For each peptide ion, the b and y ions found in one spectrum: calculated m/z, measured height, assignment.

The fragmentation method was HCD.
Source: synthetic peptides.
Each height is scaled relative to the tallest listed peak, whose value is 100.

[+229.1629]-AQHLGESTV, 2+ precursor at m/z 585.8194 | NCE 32
110.071	3	imm H
118.086	1	y(1)
219.134	12	y(2)
301.207	2	b(1)
306.166	5	y(3)
340.208	24	b(4) 2+
368.719	32	b(5) 2+
429.266	16	b(2)
433.240	100	b(6) 2+
476.756	51	b(7) 2+
492.230	2	y(5)
527.280	15	b(8) 2+
566.325	50	b(3)
605.314	3	y(6)
679.409	22	b(4)
736.430	7	b(5)
742.373	2	y(7)
865.473	12	b(6)
952.505	3	b(7)

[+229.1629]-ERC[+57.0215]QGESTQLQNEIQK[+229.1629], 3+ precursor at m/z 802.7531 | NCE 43
258.161	4	b(2) 2+
338.176	6	b(3) 2+
359.213	22	b(1)
376.276	100	y(1)
402.205	6	b(4) 2+
430.716	6	b(5) 2+
495.237	34	b(6) 2+
504.334	90	y(2)
515.314	14	b(2)
538.753	20	b(7) 2+
589.277	23	b(8) 2+
617.418	40	y(3)
653.306	57	b(9) 2+
675.345	6	b(3)
709.848	8	b(10) 2+
746.461	15	y(4)
773.878	9	b(11) 2+
830.899	5	b(12) 2+
860.504	19	y(5)
989.467	10	b(6)
1076.499	4	b(7)
1177.547	8	b(8)
1305.605	6	b(9)

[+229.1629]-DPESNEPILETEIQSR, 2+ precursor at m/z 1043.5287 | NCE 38
175.119	12	y(1)
262.151	6	y(2)
345.197	100	b(1)
390.210	6	y(3)
442.250	3	b(2)
503.294	17	y(4)
571.292	14	b(3)
632.336	3	y(5)
658.325	8	b(4)
733.384	16	y(6)
772.367	11	b(5)
862.427	9	y(7)
871.434	1	y(15) 2+
901.410	29	b(6)
975.511	8	y(8)
998.463	4	b(7)
1088.595	2	y(9)
1111.547	9	b(8)
1185.647	30	y(10)
1224.631	4	b(9)
1314.690	3	y(11)
1353.674	2	b(10)
1428.733	2	y(12)
1515.765	3	y(13)
1741.860	10	y(15)

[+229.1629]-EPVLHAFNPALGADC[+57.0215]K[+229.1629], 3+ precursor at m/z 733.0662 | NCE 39
359.213	19	b(1)
376.276	20	y(1)
403.242	100	b(5) 2+
438.761	58	b(6) 2+
456.266	5	b(2)
512.295	15	b(7) 2+
530.787	4	y(8) 2+
536.306	35	y(2)
555.334	39	b(3)
569.316	36	b(8) 2+
617.843	19	b(9) 2+
651.333	16	y(3)
653.361	8	b(10) 2+
668.418	95	b(4)
722.370	9	y(4)
779.392	54	y(5)
805.477	15	b(5)
876.514	6	b(6)
892.476	25	y(6)
963.513	8	y(7)
1023.582	3	b(7)
1060.566	27	y(8)
1137.625	3	b(8)
1174.609	5	y(9)
1321.677	3	y(10)

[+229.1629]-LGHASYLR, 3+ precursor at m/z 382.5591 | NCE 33
175.119	31	y(1)
269.171	48	b(3) 2+
288.203	9	y(2)
304.690	7	b(4) 2+
343.254	17	b(1)
348.206	9	b(5) 2+
373.701	2	y(6) 2+
400.276	100	b(2)
402.212	3	y(7) 2+
429.737	1	b(6) 2+
451.266	15	y(3)
537.335	17	b(3)
538.298	50	y(4)
609.336	45	y(5)
746.394	1	y(6)
803.416	2	y(7)

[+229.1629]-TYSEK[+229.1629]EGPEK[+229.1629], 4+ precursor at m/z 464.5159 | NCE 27
301.689	100	y(3) 2+
330.200	28	y(4) 2+
376.276	54	y(1)
394.721	11	y(5) 2+
454.594	16	y(8) 3+
494.281	96	b(2)
505.318	55	y(2)
534.310	52	b(5) 2+
573.350	67	y(6) 2+
581.313	10	b(3)
598.832	75	b(6) 2+
602.371	75	y(3)
627.343	94	b(7) 2+
637.871	22	y(7) 2+
659.393	52	y(4)
681.387	77	y(8) 2+
788.435	19	y(5)

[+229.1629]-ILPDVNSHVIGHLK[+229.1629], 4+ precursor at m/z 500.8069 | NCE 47
313.713	12	y(3) 2+
342.224	7	y(4) 2+
343.254	85	b(1)
376.276	93	y(1)
398.766	4	y(5) 2+
448.300	2	y(6) 2+
456.338	100	b(2)
489.360	67	y(2)
553.314	3	b(8) 2+
626.419	12	y(3)
668.418	78	b(4)
683.440	24	y(4)
767.486	10	b(5)
796.524	19	y(5)
881.529	6	b(6)
895.593	4	y(6)
968.561	10	b(7)

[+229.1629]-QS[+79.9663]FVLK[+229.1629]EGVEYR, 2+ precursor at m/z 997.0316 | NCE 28
175.119	21	y(1)
338.182	100	y(2)
358.229	29	b(1)
467.225	13	y(3)
525.227	18	b(2)
566.293	6	y(4)
623.315	72	y(5)
734.922	17	y(10) 2+
752.357	29	y(6)
771.364	27	b(4)
818.421	10	y(11) 2+
884.448	16	b(5)
1109.615	17	y(7)
1222.699	20	y(8)
1241.706	5	b(6)
1321.768	8	y(9)
1370.749	12	b(7)
1468.836	22	y(10)
1655.881	6	b(10)

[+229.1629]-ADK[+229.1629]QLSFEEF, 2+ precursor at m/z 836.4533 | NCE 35
166.086	15	y(1)
295.129	2	y(2)
301.207	13	b(1)
416.234	54	b(2)
507.821	58	b(5) 2+
551.337	87	b(6) 2+
624.871	43	b(7) 2+
689.393	100	b(8) 2+
753.914	52	b(9) 2+
773.492	5	b(3)
901.551	11	b(4)
1014.635	6	b(5)
1101.667	6	b(6)
1248.735	2	b(7)
1256.672	7	y(8)
1371.699	2	y(9)
1377.778	2	b(8)

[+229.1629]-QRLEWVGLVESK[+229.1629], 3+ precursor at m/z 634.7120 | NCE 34
232.158	1	y(2) 2+
257.669	9	b(2) 2+
314.211	2	b(3) 2+
358.229	4	b(1)
376.276	24	y(1)
378.732	47	b(4) 2+
463.308	59	y(2)
471.772	25	b(5) 2+
514.330	3	b(2)
521.306	17	b(6) 2+
549.817	61	b(7) 2+
592.350	100	y(3)
606.359	41	b(8) 2+
627.414	1	b(3)
655.893	17	b(9) 2+
691.419	43	y(4)
720.414	12	b(10) 2+
756.457	15	b(4)
763.930	3	b(11) 2+
772.954	5	y(11) 2+
804.503	9	y(5)
861.524	36	y(6)
942.536	13	b(5)
960.593	6	y(7)
1041.604	5	b(6)
1098.626	26	b(7)
1146.672	4	y(8)
1211.710	12	b(8)
1275.715	1	y(9)
1310.778	3	b(9)
1388.799	1	y(10)
1439.821	4	b(10)
1526.853	1	b(11)